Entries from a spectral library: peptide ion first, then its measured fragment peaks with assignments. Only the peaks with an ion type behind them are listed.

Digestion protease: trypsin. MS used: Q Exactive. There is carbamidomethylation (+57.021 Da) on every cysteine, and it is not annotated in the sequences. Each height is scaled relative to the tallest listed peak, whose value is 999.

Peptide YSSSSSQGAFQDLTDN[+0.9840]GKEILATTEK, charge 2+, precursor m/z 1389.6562
258.145 41 y2-H2O
276.156 35 y2
377.203 128 y3
478.251 250 y4
549.289 330 y5
662.373 264 y6
727.288 40 b7
775.455 167 y7
886.488 35 y8-H2O
904.499 189 y8
1032.593 34 y9
1071.606 60 y10-H2O
1089.616 999 y10
1186.627 61 y11-H2O
1204.645 784 y11
1319.672 215 y12
1420.722 351 y13
1533.806 155 y14
1574.665 34 b15
1631.798 33 y15-NH3
1648.820 114 y15
1759.861 83 y16-NH3
1776.901 51 y16
1923.947 301 y17
1994.975 41 y18
2052.013 177 y19
Conf.: confident, 99%